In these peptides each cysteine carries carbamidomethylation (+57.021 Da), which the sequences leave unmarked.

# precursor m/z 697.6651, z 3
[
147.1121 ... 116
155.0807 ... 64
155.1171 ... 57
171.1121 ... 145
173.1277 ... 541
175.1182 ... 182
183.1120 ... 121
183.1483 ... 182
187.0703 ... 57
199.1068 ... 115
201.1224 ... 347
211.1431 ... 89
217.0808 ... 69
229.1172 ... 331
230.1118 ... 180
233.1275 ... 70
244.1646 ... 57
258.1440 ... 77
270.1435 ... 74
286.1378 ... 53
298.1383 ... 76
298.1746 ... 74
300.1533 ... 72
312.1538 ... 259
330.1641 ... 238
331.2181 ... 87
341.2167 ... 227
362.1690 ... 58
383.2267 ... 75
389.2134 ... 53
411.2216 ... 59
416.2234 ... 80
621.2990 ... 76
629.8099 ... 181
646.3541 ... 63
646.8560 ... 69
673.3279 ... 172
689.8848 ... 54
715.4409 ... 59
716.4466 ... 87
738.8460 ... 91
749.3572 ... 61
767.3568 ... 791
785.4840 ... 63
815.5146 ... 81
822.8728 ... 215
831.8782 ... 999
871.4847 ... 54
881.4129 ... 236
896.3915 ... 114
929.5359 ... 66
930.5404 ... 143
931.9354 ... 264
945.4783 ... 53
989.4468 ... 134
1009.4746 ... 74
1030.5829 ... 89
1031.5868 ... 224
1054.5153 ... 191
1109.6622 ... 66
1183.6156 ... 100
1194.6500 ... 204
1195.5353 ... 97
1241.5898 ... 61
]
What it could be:
1) LDTVEGMSPLAQMEEERR, very strong
Mods: none
Calculated mass: 2089.9772 Da
Cleavages seen: 10 of 17
Observed mass: 2089.973 Da
Fragment matches:
[
147.1121 ... 116 "?"
155.0807 ... 64 "?"
155.1171 ... 57 "?"
171.1121 ... 145 "?"
173.1277 ... 541 "?"
175.1182 ... 182 "y1"
183.1120 ... 121 "?"
183.1483 ... 182 "internal PL-CO"
187.0703 ... 57 "internal EG"
199.1068 ... 115 "?"
201.1224 ... 347 "a2"
211.1431 ... 89 "internal PL"
217.0808 ... 69 "internal DT"
229.1172 ... 331 "b2"
230.1118 ... 180 "?"
233.1275 ... 70 "?"
244.1646 ... 57 "?"
258.1440 ... 77 "?"
270.1435 ... 74 "?"
286.1378 ... 53 "internal VEG"
298.1383 ... 76 "?"
298.1746 ... 74 "internal SPL"
300.1533 ... 72 "?"
312.1538 ... 259 "b3-H2O"
330.1641 ... 238 "b3"
331.2181 ... 87 "y2"
341.2167 ... 227 "?"
362.1690 ... 58 "?"
383.2267 ... 75 "?"
389.2134 ... 53 "?"
411.2216 ... 59 "b4-H2O"
416.2234 ... 80 "?"
621.2990 ... 76 "y10-NH3^2"
629.8099 ... 181 "y10^2"
646.3541 ... 63 "?"
646.8560 ... 69 "?"
673.3279 ... 172 "y11^2"
689.8848 ... 54 "?"
715.4409 ... 59 "?"
716.4466 ... 87 "?"
738.8460 ... 91 "y12^2"
749.3572 ... 61 "?"
767.3568 ... 791 "y13^2"
785.4840 ... 63 "?"
815.5146 ... 81 "?"
822.8728 ... 215 "y14-H2O^2"
831.8782 ... 999 "y14^2"
871.4847 ... 54 "?"
881.4129 ... 236 "y15^2"
896.3915 ... 114 "?"
929.5359 ... 66 "?"
930.5404 ... 143 "?"
931.9354 ... 264 "y16^2"
945.4783 ... 53 "?"
989.4468 ... 134 "y17^2"
1009.4746 ... 74 "?"
1030.5829 ... 89 "?"
1031.5868 ... 224 "?"
1054.5153 ... 191 "?"
1109.6622 ... 66 "?"
1183.6156 ... 100 "?"
1194.6500 ... 204 "?"
1195.5353 ... 97 "?"
1241.5898 ... 61 "y10-NH3"
]

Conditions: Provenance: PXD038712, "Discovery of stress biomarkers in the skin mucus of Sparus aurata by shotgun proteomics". In terms of species, the sample is from Sparus aurata. Sample conditions: material: skin mucus; treatment: hypoxia. Protease for the digest: trypsin. Spectra from Q Exactive.